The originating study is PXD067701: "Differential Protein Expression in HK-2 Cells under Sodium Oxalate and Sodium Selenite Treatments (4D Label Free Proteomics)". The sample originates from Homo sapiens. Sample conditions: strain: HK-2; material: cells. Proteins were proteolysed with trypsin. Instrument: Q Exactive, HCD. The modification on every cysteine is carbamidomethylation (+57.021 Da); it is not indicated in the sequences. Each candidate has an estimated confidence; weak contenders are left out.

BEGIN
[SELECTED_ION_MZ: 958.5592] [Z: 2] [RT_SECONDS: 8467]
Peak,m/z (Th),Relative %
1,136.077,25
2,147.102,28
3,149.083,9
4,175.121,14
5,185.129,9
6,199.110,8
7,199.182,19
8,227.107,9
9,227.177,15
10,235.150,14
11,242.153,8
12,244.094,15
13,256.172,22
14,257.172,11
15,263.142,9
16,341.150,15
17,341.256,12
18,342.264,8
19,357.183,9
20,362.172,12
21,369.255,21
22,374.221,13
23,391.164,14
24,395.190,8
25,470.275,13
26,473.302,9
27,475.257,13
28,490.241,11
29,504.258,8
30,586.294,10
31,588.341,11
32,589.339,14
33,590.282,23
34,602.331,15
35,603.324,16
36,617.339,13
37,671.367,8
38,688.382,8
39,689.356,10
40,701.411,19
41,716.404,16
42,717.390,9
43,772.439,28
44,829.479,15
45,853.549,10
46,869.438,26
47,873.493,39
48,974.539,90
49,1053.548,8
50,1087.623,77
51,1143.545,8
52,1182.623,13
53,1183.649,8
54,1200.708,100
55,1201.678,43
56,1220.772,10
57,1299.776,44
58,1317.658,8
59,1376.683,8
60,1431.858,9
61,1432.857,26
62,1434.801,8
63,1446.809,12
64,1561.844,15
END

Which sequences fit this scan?
LIQDFVLLTTAVEVAQR (prob. 0.99)

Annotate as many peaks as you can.
y1 (175.12), y3 (374.22), y5 (602.33), y6 (701.41), y7 (772.44), y8 (873.49), y9 (974.54), y10 (1087.62), y11 (1200.71), y12 (1299.78), b2 (227.18), b4 (470.28), b5 (617.34), b6 (716.40), b7 (829.48), a2 (199.18), a5 (589.34), internal IQ (242.15), internal QD (244.09), internal IQD (357.18), internal DFV (362.17), internal QDF (391.16), internal DFVL (475.26)

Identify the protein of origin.
SH3 domain-binding protein 4 (SH3BP4, Q9P0V3), residues 840 to 856.

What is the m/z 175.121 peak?
Identity of m/z 175.121: y1 - the last residue (R), charge 1+.

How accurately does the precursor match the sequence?
The calculated value is m/z 958.5462, and the resulting error is +13.6 ppm.

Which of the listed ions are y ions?
y1, y3, y5, y6, y7, y8, y9, y10, y11 and y12.